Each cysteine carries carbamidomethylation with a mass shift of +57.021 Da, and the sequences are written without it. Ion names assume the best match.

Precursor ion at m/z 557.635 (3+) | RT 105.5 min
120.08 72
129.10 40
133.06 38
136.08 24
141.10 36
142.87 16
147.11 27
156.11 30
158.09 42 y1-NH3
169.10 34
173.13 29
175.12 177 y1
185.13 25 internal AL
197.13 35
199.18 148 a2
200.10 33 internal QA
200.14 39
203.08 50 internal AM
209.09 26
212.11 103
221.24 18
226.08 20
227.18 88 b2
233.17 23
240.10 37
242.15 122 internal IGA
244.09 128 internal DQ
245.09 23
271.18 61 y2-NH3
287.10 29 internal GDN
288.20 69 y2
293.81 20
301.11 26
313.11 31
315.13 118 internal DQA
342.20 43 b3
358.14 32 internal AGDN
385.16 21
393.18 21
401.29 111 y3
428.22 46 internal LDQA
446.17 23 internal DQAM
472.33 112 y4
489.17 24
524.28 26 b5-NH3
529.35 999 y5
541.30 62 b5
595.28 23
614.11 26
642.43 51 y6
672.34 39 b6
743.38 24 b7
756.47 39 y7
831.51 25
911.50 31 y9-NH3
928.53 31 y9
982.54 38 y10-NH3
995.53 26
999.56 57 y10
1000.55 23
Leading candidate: LLDQAMAGDNIGALLR
ID confidence: 99%
PTMs: none; Intensity explained: 75%; Cleavages seen: 12 of 15; Neutral mass: 1669.883 Da; Residues the ladder does not order: Q4-A5, G8-D9

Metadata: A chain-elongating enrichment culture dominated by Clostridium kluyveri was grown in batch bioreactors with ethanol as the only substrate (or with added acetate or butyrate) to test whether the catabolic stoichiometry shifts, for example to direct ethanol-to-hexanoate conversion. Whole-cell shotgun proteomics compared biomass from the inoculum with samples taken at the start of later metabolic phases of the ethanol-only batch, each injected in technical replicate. The enzyme used for digestion was trypsin. Precursors were fragmented using HCD; instrument: Q Exactive.